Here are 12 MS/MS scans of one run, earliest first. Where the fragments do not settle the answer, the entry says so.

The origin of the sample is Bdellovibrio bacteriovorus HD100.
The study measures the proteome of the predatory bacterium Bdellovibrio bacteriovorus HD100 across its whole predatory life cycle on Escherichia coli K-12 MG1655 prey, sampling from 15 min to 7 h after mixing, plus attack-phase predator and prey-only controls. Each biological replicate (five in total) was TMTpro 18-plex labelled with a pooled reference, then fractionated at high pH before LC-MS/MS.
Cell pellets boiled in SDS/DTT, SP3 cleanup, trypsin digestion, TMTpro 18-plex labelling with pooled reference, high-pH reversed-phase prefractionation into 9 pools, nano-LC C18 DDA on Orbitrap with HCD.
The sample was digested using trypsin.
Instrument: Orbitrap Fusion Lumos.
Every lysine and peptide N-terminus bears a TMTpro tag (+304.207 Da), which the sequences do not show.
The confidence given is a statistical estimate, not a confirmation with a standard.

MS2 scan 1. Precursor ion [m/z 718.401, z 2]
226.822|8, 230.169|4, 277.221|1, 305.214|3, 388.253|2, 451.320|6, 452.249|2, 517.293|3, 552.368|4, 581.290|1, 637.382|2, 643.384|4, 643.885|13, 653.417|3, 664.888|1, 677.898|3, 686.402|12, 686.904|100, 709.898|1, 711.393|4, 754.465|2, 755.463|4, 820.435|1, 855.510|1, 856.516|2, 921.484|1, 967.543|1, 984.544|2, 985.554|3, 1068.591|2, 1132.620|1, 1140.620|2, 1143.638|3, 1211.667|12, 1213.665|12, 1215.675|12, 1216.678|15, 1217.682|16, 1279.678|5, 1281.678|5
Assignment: M[+15.9949]ETTTTK
Probability correct: 90%
Theoretical neutral mass: 1434.7885 Da
Intensity explained: 15%
Backbone bonds with an ion: 6 of 6
From protein: Small ribosomal subunit protein bS6 (rpsF, Q6MRP3)
Location: 1-7
Organism: Bdellovibrio bacteriovorus
Measured neutral mass: 1434.787 Da
Fragment ions:
226.822|8 n/a, 230.169|4 n/a, 277.221|1 n/a, 305.214|3 whole tag, 388.253|2 n/a, 451.320|6 y(1), 452.249|2 b(1), 517.293|3 b(2)-CH4SO, 552.368|4 y(2), 581.290|1 b(2), 637.382|2 n/a, 643.384|4 n/a, 643.885|13 n/a, 653.417|3 y(3), 664.888|1 n/a, 677.898|3 n/a, 686.402|12 precursor-CH4SO^2, 686.904|100 n/a, 709.898|1 n/a, 711.393|4 n/a, 754.465|2 y(4), 755.463|4 n/a, 820.435|1 b(5)-CH4SO, 855.510|1 y(5), 856.516|2 n/a, 921.484|1 b(6)-CH4SO, 967.543|1 n/a, 984.544|2 y(6), 985.554|3 n/a, 1068.591|2 n/a, 1132.620|1 n/a, 1140.620|2 n/a, 1143.638|3 n/a, 1211.667|12 n/a, 1213.665|12 n/a, 1215.675|12 n/a, 1216.678|15 n/a, 1217.682|16 n/a, 1279.678|5 n/a, 1281.678|5 n/a

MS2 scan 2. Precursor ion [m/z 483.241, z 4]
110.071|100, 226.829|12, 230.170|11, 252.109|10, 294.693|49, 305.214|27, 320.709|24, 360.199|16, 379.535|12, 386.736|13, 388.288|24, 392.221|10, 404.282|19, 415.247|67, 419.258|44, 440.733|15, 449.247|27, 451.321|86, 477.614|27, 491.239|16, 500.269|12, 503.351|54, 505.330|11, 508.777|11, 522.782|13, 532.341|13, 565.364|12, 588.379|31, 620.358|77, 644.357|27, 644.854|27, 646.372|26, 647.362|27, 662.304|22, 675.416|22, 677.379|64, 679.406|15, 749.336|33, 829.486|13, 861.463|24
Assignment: NLNHNFHSGNMQGR
Probability correct: 99%
Theoretical neutral mass: 1928.9349 Da
Intensity explained: 29%
Backbone bonds with an ion: 9 of 13
From protein: Phenylalanine--tRNA ligase beta subunit (pheT, Q6MMJ1)
Location: 571-584
Organism: Bdellovibrio bacteriovorus
Measured neutral mass: 1928.935 Da
Fragment ions:
110.071|100 Imm-H, 226.829|12 n/a, 230.170|11 n/a, 252.109|10 n/a, 294.693|49 n/a, 305.214|27 whole tag, 320.709|24 n/a, 360.199|16 y(3), 379.535|12 n/a, 386.736|13 n/a, 388.288|24 n/a, 392.221|10 b(4)^2, 404.282|19 n/a, 415.247|67 n/a, 419.258|44 b(1), 440.733|15 b(5)-NH3^2, 449.247|27 b(5)^2, 451.321|86 n/a, 477.614|27 n/a, 491.239|16 y(4), 500.269|12 n/a, 503.351|54 n/a, 505.330|11 n/a, 508.777|11 n/a, 522.782|13 b(6)^2, 532.341|13 b(2), 565.364|12 n/a, 588.379|31 n/a, 620.358|77 n/a, 644.357|27 n/a, 644.854|27 n/a, 646.372|26 n/a, 647.362|27 n/a, 662.304|22 y(6), 675.416|22 n/a, 677.379|64 n/a, 679.406|15 n/a, 749.336|33 y(7), 829.486|13 n/a, 861.463|24 n/a
Likely co-fragmented peptide: TVDGPSHK (3+, m/z 483.62): 451.321 = y(1); 505.330 = b(2); 588.379 = y(2); 620.358 = b(3); 675.416 = y(3); 677.379 = b(4); 829.486 = y(5); 861.463 = b(6)

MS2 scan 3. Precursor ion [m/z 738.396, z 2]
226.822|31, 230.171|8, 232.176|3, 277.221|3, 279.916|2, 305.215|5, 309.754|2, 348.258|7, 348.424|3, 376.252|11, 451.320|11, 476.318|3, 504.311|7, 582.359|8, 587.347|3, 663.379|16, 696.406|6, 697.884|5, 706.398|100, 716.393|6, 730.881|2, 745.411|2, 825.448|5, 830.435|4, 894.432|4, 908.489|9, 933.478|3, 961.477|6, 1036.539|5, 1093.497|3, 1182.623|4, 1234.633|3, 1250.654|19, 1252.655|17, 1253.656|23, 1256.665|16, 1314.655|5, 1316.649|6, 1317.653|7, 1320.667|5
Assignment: AQM[+15.9949]ENMK
Probability correct: 99%
Theoretical neutral mass: 1474.7769 Da
Intensity explained: 52%
Backbone bonds with an ion: 6 of 6
From protein: Uncharacterized protein (Bd1719, Q6MMB7)
Location: 112-118
Organism: Bdellovibrio bacteriovorus
Measured neutral mass: 1474.777 Da
Fragment ions:
226.822|31 n/a, 230.171|8 n/a, 232.176|3 n/a, 277.221|3 n/a, 279.916|2 n/a, 305.215|5 whole tag, 309.754|2 n/a, 348.258|7 a(1), 348.424|3 n/a, 376.252|11 b(1), 451.320|11 y(1), 476.318|3 a(2), 504.311|7 b(2), 582.359|8 y(2), 587.347|3 b(3)-CH4SO, 663.379|16 n/a, 696.406|6 y(3), 697.884|5 n/a, 706.398|100 precursor-CH4SO^2, 716.393|6 b(4)-CH4SO, 730.881|2 n/a, 745.411|2 n/a, 825.448|5 y(4), 830.435|4 b(5)-CH4SO, 894.432|4 b(5), 908.489|9 y(5)-CH4SO, 933.478|3 n/a, 961.477|6 b(6)-CH4SO, 1036.539|5 y(6)-CH4SO, 1093.497|3 n/a, 1182.623|4 n/a, 1234.633|3 n/a, 1250.654|19 n/a, 1252.655|17 n/a, 1253.656|23 n/a, 1256.665|16 n/a, 1314.655|5 n/a, 1316.649|6 n/a, 1317.653|7 n/a, 1320.667|5 n/a

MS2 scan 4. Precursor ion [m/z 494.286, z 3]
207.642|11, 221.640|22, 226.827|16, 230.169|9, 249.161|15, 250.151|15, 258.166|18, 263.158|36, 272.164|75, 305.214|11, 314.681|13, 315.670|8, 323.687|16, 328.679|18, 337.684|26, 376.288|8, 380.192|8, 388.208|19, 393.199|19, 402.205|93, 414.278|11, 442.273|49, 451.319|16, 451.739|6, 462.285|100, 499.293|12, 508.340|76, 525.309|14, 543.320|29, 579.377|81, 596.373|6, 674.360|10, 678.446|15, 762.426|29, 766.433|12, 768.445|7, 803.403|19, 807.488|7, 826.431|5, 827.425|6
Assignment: HTMEVAGK
Probability correct: 99%
Theoretical neutral mass: 1479.8365 Da
Intensity explained: 65%
Backbone bonds with an ion: 7 of 7
From protein: Chromosome partition protein Smc (smc, Q6MNS9)
Location: 1165-1172
Organism: Bdellovibrio bacteriovorus
Measured neutral mass: 1479.836 Da
Fragment ions:
207.642|11 n/a, 221.640|22 b(1)^2, 226.827|16 n/a, 230.169|9 n/a, 249.161|15 n/a, 250.151|15 n/a, 258.166|18 n/a, 263.158|36 b(2)-H2O^2, 272.164|75 b(2)^2, 305.214|11 whole tag, 314.681|13 n/a, 315.670|8 n/a, 323.687|16 n/a, 328.679|18 b(3)-H2O^2, 337.684|26 b(3)^2, 376.288|8 n/a, 380.192|8 n/a, 388.208|19 n/a, 393.199|19 b(4)-H2O^2, 402.205|93 b(4)^2, 414.278|11 a(1), 442.273|49 b(1), 451.319|16 y(1), 451.739|6 b(5)^2, 462.285|100 n/a, 499.293|12 n/a, 508.340|76 y(2), 525.309|14 b(2)-H2O, 543.320|29 b(2), 579.377|81 y(3), 596.373|6 n/a, 674.360|10 b(3), 678.446|15 y(4), 762.426|29 n/a, 766.433|12 n/a, 768.445|7 n/a, 803.403|19 b(4), 807.488|7 y(5), 826.431|5 n/a, 827.425|6 n/a

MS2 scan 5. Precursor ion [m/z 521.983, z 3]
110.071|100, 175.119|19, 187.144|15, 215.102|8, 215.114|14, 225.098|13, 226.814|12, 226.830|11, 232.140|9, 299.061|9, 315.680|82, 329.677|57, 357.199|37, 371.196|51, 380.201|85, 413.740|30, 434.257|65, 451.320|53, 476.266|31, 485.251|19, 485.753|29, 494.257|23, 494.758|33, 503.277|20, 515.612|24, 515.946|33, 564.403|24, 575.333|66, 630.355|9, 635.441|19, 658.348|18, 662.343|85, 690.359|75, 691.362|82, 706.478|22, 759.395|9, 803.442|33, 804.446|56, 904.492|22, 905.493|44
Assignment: QNDPVAALK
Probability correct: 90%
Theoretical neutral mass: 1562.9277 Da
Intensity explained: 15%
Backbone bonds with an ion: 6 of 8
From protein: Putative soluble lytic transglycosylase (mltE, Q6MNV6)
Location: 251-259
Organism: Bdellovibrio bacteriovorus
Measured neutral mass: 1562.927 Da
Fragment ions:
110.071|100 n/a, 175.119|19 n/a, 187.144|15 n/a, 215.102|8 n/a, 215.114|14 n/a, 225.098|13 n/a, 226.814|12 n/a, 226.830|11 n/a, 232.140|9 n/a, 299.061|9 n/a, 315.680|82 n/a, 329.677|57 n/a, 357.199|37 n/a, 371.196|51 n/a, 380.201|85 n/a, 413.740|30 n/a, 434.257|65 n/a, 451.320|53 y(1), 476.266|31 n/a, 485.251|19 n/a, 485.753|29 n/a, 494.257|23 n/a, 494.758|33 n/a, 503.277|20 n/a, 515.612|24 n/a, 515.946|33 n/a, 564.403|24 y(2), 575.333|66 n/a, 630.355|9 n/a, 635.441|19 y(3), 658.348|18 n/a, 662.343|85 b(3), 690.359|75 n/a, 691.362|82 n/a, 706.478|22 y(4), 759.395|9 b(4), 803.442|33 n/a, 804.446|56 n/a, 904.492|22 n/a, 905.493|44 n/a
Likely co-fragmented peptide: ESHTIDVLMGR (3+, m/z 521.28): 175.119 = y(1); 232.140 = y(2); 476.266 = y(4); 575.333 = y(5); 658.348 = b(3); 690.359 = y(6); 803.442 = y(7); 904.492 = y(8)

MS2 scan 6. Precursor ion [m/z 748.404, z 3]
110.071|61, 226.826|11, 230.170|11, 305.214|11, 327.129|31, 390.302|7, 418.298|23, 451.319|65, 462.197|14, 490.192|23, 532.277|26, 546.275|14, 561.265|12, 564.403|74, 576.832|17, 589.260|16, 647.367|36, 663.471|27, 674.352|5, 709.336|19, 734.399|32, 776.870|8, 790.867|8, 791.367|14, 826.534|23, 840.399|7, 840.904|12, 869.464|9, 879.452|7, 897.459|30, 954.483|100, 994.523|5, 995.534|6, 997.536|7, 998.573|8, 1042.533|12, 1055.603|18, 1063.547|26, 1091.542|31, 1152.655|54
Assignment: INDSYGHPGGDYVLK
Probability correct: 99%
Theoretical neutral mass: 2242.1879 Da
Intensity explained: 87%
Backbone bonds with an ion: 12 of 14
From protein: diguanylate cyclase (Bd0742, Q6MPU8)
Location: 202-216
Organism: Bdellovibrio bacteriovorus
Measured neutral mass: 2242.190 Da
Fragment ions:
110.071|61 Imm-H, 226.826|11 n/a, 230.170|11 n/a, 305.214|11 whole tag, 327.129|31 int(PGGD), 390.302|7 a(1), 418.298|23 b(1), 451.319|65 y(1), 462.197|14 n/a, 490.192|23 int(PGGDY), 532.277|26 n/a, 546.275|14 b(7)^2, 561.265|12 n/a, 564.403|74 y(2), 576.832|17 y(8)^2, 589.260|16 int(PGGDYV), 647.367|36 b(3), 663.471|27 y(3), 674.352|5 n/a, 709.336|19 b(11)^2, 734.399|32 b(4), 776.870|8 n/a, 790.867|8 b(12)^2, 791.367|14 b(12)^2 isotope, 826.534|23 y(4), 840.399|7 b(13)^2, 840.904|12 b(13)^2 isotope, 869.464|9 a(5), 879.452|7 b(5)-H2O, 897.459|30 b(5), 954.483|100 b(6), 994.523|5 n/a, 995.534|6 n/a, 997.536|7 n/a, 998.573|8 y(6), 1042.533|12 n/a, 1055.603|18 y(7), 1063.547|26 a(7), 1091.542|31 b(7), 1152.655|54 y(8)

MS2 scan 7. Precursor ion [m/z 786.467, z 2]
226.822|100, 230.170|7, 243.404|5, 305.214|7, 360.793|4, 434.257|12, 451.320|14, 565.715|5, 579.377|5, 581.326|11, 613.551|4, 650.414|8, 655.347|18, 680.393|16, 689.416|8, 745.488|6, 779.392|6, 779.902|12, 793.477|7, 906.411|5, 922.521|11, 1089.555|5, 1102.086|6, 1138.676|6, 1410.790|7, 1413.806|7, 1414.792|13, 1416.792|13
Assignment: EFVIEAQK
Probability correct: 99%
Theoretical neutral mass: 1570.9216 Da
Intensity explained: 30%
Backbone bonds with an ion: 7 of 7
From protein: DUF2249 domain-containing protein (Bd2605, Q6MK11)
Location: 3-10
Organism: Bdellovibrio bacteriovorus
Measured neutral mass: 1570.919 Da
Fragment ions:
226.822|100 n/a, 230.170|7 n/a, 243.404|5 n/a, 305.214|7 whole tag, 360.793|4 n/a, 434.257|12 b(1), 451.320|14 y(1), 565.715|5 n/a, 579.377|5 y(2), 581.326|11 b(2), 613.551|4 n/a, 650.414|8 y(3), 655.347|18 n/a, 680.393|16 b(3), 689.416|8 n/a, 745.488|6 n/a, 779.392|6 n/a, 779.902|12 n/a, 793.477|7 b(4), 906.411|5 n/a, 922.521|11 b(5), 1089.555|5 n/a, 1102.086|6 n/a, 1138.676|6 y(7), 1410.790|7 n/a, 1413.806|7 n/a, 1414.792|13 n/a, 1416.792|13 n/a

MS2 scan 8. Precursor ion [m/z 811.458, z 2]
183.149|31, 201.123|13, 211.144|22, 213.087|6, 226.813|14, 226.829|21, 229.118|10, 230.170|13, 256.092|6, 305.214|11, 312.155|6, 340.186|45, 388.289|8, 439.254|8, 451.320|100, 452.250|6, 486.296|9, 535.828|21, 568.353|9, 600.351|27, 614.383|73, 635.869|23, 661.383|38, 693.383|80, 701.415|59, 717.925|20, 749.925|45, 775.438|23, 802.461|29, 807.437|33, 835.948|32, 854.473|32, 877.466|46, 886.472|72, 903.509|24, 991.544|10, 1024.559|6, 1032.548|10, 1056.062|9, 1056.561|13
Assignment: DALYAEGFK
Probability correct: 60%
Other possibilities: GEAVREALMSVR - 10%
More than one peptide fits the precursor and some of the fragments.
Measured neutral mass: 1620.901 Da
Fragment ions (best match):
183.149|31 n/a, 201.123|13 n/a, 211.144|22 n/a, 213.087|6 n/a, 226.813|14 n/a, 226.829|21 n/a, 229.118|10 n/a, 230.170|13 n/a, 256.092|6 n/a, 305.214|11 whole tag, 312.155|6 n/a, 340.186|45 n/a, 388.289|8 n/a, 439.254|8 n/a, 451.320|100 y(1), 452.250|6 n/a, 486.296|9 n/a, 535.828|21 n/a, 568.353|9 n/a, 600.351|27 n/a, 614.383|73 n/a, 635.869|23 n/a, 661.383|38 n/a, 693.383|80 n/a, 701.415|59 n/a, 717.925|20 n/a, 749.925|45 n/a, 775.438|23 n/a, 802.461|29 precursor-H2O^2, 807.437|33 n/a, 835.948|32 n/a, 854.473|32 n/a, 877.466|46 n/a, 886.472|72 n/a, 903.509|24 n/a, 991.544|10 n/a, 1024.559|6 n/a, 1032.548|10 n/a, 1056.062|9 n/a, 1056.561|13 n/a

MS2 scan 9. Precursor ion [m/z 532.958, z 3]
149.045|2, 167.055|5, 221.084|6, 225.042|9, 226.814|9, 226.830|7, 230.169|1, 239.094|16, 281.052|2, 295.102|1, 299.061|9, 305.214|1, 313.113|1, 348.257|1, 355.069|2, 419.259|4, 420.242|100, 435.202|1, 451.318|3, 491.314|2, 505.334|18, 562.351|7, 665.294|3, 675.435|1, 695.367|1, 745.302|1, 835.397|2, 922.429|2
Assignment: SVAISGLTEMER
Probability correct: 90%
Theoretical neutral mass: 1595.8513 Da
Intensity explained: 9%
Backbone bonds with an ion: 6 of 11
From protein: Uncharacterized protein (Bd3839, Q6MGT3)
Location: 203-214
Organism: Bdellovibrio bacteriovorus
Measured neutral mass: 1595.852 Da
Fragment ions:
149.045|2 n/a, 167.055|5 n/a, 221.084|6 n/a, 225.042|9 n/a, 226.814|9 n/a, 226.830|7 n/a, 230.169|1 n/a, 239.094|16 n/a, 281.052|2 n/a, 295.102|1 n/a, 299.061|9 n/a, 305.214|1 whole tag, 313.113|1 n/a, 348.257|1 n/a, 355.069|2 n/a, 419.259|4 n/a, 420.242|100 n/a, 435.202|1 y(3), 451.318|3 n/a, 491.314|2 b(2), 505.334|18 n/a, 562.351|7 b(3), 665.294|3 y(5), 675.435|1 b(4), 695.367|1 n/a, 745.302|1 n/a, 835.397|2 y(7), 922.429|2 y(8)

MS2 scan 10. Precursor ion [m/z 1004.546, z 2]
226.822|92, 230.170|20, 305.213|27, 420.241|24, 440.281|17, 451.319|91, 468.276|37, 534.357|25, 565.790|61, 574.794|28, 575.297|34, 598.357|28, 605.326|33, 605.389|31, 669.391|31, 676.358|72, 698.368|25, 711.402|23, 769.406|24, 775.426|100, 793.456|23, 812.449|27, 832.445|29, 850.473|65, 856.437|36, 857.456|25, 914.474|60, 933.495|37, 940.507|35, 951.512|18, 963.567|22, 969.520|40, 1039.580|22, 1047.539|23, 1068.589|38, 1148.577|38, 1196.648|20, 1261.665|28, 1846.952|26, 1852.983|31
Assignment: YTEASLVQTMEK
Probability correct: 99%
Theoretical neutral mass: 2007.0844 Da
Intensity explained: 33%
Backbone bonds with an ion: 9 of 11
From protein: DNA topoisomerase 1 (topA, Q6MP96)
Location: 495-506
Organism: Bdellovibrio bacteriovorus
Measured neutral mass: 2007.077 Da
Fragment ions:
226.822|92 n/a, 230.170|20 n/a, 305.213|27 whole tag, 420.241|24 n/a, 440.281|17 a(1), 451.319|91 y(1), 468.276|37 b(1), 534.357|25 n/a, 565.790|61 n/a, 574.794|28 n/a, 575.297|34 n/a, 598.357|28 n/a, 605.326|33 n/a, 605.389|31 n/a, 669.391|31 n/a, 676.358|72 n/a, 698.368|25 b(3), 711.402|23 y(3), 769.406|24 b(4), 775.426|100 n/a, 793.456|23 n/a, 812.449|27 y(4), 832.445|29 n/a, 850.473|65 n/a, 856.437|36 b(5), 857.456|25 n/a, 914.474|60 n/a, 933.495|37 n/a, 940.507|35 y(5), 951.512|18 b(6)-H2O, 963.567|22 n/a, 969.520|40 b(6), 1039.580|22 y(6), 1047.539|23 n/a, 1068.589|38 b(7), 1148.577|38 n/a, 1196.648|20 b(8), 1261.665|28 n/a, 1846.952|26 n/a, 1852.983|31 n/a

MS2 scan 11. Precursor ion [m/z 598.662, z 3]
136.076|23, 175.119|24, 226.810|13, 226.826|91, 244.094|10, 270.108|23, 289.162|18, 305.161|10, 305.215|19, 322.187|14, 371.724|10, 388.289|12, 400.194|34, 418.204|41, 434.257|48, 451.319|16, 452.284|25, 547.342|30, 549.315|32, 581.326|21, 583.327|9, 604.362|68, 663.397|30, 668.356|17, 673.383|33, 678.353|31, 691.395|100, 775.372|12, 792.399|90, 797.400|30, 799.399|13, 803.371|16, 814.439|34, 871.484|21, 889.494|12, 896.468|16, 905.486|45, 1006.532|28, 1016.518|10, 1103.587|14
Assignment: ELGSPTLNENLFR
Probability correct: 99%
Theoretical neutral mass: 1792.9644 Da
Intensity explained: 59%
Backbone bonds with an ion: 11 of 12
From protein: DNA-directed RNA polymerase subunit alpha (rpoA, Q6MJ36)
Location: 247-259
Organism: Bdellovibrio bacteriovorus
Measured neutral mass: 1792.964 Da
Fragment ions:
136.076|23 n/a, 175.119|24 y(1), 226.810|13 n/a, 226.826|91 n/a, 244.094|10 int(NE), 270.108|23 n/a, 289.162|18 n/a, 305.161|10 y(2)-NH3, 305.215|19 whole tag, 322.187|14 y(2), 371.724|10 n/a, 388.289|12 n/a, 400.194|34 n/a, 418.204|41 n/a, 434.257|48 b(1), 451.319|16 n/a, 452.284|25 n/a, 547.342|30 b(2), 549.315|32 y(4), 581.326|21 n/a, 583.327|9 n/a, 604.362|68 b(3), 663.397|30 a(4), 668.356|17 n/a, 673.383|33 b(4)-H2O, 678.353|31 y(5), 691.395|100 b(4), 775.372|12 y(6)-NH3, 792.399|90 y(6), 797.400|30 n/a, 799.399|13 n/a, 803.371|16 n/a, 814.439|34 n/a, 871.484|21 b(6)-H2O, 889.494|12 b(6), 896.468|16 n/a, 905.486|45 y(7), 1006.532|28 y(8), 1016.518|10 n/a, 1103.587|14 y(9)

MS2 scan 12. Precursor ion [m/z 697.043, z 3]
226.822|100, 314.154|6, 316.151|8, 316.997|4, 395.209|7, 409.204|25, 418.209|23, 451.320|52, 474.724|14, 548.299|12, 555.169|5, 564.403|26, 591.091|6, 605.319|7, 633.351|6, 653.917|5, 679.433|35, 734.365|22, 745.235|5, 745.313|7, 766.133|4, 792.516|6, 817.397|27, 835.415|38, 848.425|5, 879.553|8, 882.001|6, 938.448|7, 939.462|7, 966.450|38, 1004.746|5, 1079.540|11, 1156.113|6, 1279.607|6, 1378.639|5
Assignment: GADGETMLMSLDIK
Probability correct: 99%
Theoretical neutral mass: 2088.1092 Da
Intensity explained: 54%
Backbone bonds with an ion: 11 of 13
From protein: cysteine desulfurase (sufS, Q6MLR8)
Location: 313-326
Organism: Bdellovibrio bacteriovorus
Measured neutral mass: 2088.107 Da
Fragment ions:
226.822|100 n/a, 314.154|6 n/a, 316.151|8 int(SLD), 316.997|4 n/a, 395.209|7 n/a, 409.204|25 n/a, 418.209|23 n/a, 451.320|52 y(1), 474.724|14 n/a, 548.299|12 b(3), 555.169|5 n/a, 564.403|26 y(2), 591.091|6 n/a, 605.319|7 b(4), 633.351|6 n/a, 653.917|5 n/a, 679.433|35 y(3), 734.365|22 b(5), 745.235|5 n/a, 745.313|7 n/a, 766.133|4 n/a, 792.516|6 y(4), 817.397|27 b(6)-H2O, 835.415|38 b(6), 848.425|5 n/a, 879.553|8 y(5), 882.001|6 n/a, 938.448|7 n/a, 939.462|7 n/a, 966.450|38 b(7), 1004.746|5 n/a, 1079.540|11 b(8), 1156.113|6 n/a, 1279.607|6 b(10)-H2O, 1378.639|5 n/a